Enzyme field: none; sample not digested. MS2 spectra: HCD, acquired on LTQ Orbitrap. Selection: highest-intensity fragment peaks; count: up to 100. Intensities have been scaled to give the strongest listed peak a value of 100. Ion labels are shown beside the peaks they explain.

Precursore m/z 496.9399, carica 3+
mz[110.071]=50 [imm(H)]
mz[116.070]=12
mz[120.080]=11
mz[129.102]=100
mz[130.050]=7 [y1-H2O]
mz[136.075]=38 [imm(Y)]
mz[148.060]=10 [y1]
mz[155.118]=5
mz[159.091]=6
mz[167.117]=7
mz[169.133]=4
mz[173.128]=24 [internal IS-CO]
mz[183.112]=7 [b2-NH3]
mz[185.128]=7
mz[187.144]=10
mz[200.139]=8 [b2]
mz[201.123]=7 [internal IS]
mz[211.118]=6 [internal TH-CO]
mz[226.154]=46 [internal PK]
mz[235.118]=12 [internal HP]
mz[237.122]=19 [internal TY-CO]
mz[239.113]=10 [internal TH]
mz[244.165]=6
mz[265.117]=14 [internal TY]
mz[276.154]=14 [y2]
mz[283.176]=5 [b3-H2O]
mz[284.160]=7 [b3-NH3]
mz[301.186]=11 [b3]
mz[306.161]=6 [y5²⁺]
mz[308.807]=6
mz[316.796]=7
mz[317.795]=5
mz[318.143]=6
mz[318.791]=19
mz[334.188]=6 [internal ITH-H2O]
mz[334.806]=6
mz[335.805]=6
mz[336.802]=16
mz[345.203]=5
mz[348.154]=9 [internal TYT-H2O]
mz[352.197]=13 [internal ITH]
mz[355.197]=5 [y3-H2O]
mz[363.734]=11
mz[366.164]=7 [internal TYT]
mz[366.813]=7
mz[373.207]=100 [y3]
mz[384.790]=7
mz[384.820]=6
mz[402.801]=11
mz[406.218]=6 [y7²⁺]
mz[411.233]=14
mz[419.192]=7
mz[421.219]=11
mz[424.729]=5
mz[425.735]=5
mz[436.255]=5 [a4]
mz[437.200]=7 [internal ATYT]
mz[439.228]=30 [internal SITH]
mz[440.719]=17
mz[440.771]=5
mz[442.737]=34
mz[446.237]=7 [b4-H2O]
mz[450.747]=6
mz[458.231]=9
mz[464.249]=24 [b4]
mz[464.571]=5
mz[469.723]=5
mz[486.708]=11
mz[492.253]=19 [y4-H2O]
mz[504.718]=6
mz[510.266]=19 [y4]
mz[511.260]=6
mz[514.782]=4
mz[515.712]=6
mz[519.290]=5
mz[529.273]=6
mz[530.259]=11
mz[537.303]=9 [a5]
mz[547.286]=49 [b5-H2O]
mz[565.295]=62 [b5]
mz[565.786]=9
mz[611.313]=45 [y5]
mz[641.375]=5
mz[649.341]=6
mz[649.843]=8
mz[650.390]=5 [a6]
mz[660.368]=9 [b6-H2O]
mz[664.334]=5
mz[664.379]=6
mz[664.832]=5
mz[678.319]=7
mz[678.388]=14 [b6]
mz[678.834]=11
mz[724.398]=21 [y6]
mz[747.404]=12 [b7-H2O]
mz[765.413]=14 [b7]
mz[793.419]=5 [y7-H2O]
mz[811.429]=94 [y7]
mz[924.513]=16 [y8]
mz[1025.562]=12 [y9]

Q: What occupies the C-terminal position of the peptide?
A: Residue: glutamate (E).

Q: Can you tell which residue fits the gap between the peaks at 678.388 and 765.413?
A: The match is serine (S): gap 87.025, residue mass 87.032.

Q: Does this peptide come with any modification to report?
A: No modifications to list.

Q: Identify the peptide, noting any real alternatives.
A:
1. KATYTISITHPKE - 0.99

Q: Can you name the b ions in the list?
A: b2, b3, b4, b5, b6 and b7.

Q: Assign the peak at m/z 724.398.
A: The peak at m/z 724.398 is assigned to y6, which represents the last 6 residues (ITHPKE), charge 1+.

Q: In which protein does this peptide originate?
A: Glutamyl aminopeptidase (ENPEP, Q07075), residues 240 to 252.

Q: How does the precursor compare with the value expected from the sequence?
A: The computed m/z is 496.9401; the error is therefore -0.4 ppm.